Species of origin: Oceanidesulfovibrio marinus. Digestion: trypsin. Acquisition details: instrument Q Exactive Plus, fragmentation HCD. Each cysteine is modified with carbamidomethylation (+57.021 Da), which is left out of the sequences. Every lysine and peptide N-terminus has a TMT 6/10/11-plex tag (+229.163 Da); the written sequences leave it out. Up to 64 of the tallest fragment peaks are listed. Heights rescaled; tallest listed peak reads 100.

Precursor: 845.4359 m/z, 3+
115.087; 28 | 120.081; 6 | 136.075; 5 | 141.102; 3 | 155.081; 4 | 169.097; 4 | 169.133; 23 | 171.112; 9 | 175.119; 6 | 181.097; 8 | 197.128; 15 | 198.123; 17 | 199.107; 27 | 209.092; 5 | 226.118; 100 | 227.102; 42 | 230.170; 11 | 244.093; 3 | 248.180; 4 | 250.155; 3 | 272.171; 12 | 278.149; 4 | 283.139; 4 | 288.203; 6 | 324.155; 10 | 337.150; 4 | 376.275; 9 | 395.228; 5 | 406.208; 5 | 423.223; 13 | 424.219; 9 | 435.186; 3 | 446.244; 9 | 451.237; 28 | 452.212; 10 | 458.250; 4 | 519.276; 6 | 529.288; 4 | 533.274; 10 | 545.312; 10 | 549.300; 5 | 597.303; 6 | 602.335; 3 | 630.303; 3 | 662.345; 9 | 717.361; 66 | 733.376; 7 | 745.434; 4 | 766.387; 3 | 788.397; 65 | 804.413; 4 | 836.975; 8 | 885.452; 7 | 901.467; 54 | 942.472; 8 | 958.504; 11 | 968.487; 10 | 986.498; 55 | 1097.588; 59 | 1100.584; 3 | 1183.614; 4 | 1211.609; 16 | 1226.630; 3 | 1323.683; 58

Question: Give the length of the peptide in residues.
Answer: A total of 22 residues.

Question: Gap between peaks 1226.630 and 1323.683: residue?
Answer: The spacing comes out at 97.053. That corresponds to proline (P), residue mass 97.053.

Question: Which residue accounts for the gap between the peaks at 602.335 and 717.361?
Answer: The match is aspartate (D): gap 115.026, residue mass 115.027.

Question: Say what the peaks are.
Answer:
120.08: immonium F
141.10: internal AP-CO
169.10: internal AP
169.13: internal PV-CO
171.11: internal PT-CO
175.12: y1
181.10: internal PT-H2O
197.13: internal PV
198.12: internal PQ-CO
199.11: internal PT
209.09: internal PE-H2O
226.12: internal PQ
227.10: internal PE
230.17: whole tag
244.09: internal GDA
272.17: y2
324.16: internal PEP
423.22: internal PEPV
424.22: internal PTPQ
446.24: b2
451.24: y8²⁺
452.21: internal PQPE
458.25: y3
529.29: y4
545.31: b3
549.30: y10²⁺
602.34: b4
630.30: internal PAGFAW
662.35: y12²⁺
717.36: b5
733.38: y6
766.39: y14-NH3²⁺
788.40: b6
804.41: y7
885.45: b7
901.47: y8
958.50: a8
968.49: b8-H2O
986.50: b8
1097.59: y10
1183.61: a10
1211.61: b10
1226.63: y11
1323.68: y12

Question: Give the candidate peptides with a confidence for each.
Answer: SEVGDAPTPQPEPVPAGFAWPR 99%

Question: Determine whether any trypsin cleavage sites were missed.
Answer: Zero missed sites.

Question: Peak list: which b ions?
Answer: b2, b3, b4, b5, b6, b7, b8 and b10.